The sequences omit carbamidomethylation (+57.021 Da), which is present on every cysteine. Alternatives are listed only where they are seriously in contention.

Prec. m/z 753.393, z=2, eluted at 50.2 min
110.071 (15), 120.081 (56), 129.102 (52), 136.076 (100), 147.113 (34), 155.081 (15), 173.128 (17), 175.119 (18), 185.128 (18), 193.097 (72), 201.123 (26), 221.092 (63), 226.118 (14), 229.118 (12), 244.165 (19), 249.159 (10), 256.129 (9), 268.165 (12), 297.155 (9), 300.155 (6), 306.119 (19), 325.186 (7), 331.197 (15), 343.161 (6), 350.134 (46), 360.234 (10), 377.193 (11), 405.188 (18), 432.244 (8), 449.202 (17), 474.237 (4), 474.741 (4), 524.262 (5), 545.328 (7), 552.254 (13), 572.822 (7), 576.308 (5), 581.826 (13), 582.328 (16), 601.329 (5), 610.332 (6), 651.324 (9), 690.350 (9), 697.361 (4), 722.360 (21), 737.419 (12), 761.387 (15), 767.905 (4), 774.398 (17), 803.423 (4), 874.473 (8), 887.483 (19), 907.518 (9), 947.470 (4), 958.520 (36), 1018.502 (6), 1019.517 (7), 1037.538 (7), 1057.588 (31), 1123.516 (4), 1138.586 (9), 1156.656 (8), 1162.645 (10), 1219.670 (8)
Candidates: {"GYEVVAINDLTSPK": "near certain"}
Intensity explained: 56%
Cleavages seen: 11 of 13
Termini: one end was not made by the enzyme
Order not fixed by the main ion series: G1-Y2, N8-D9
Assigned peaks: y1-H2O 129.102 | immonium Y 136.076 | y1 147.113 | AI internal 185.128 | a2 193.097 | EV-CO internal 201.123 | b2 221.092 | EV internal 229.118 | y2 244.165 | y3 331.197 | IND internal 343.161 | b3 350.134 | y4 432.244 | b4 449.202 | y5 545.328 | y7 774.398 | y8 887.483 | y9 958.520 | y10 1057.588 | y11 1156.656

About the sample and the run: The enzyme used for digestion was trypsin. Spectrometer: Q Exactive HF.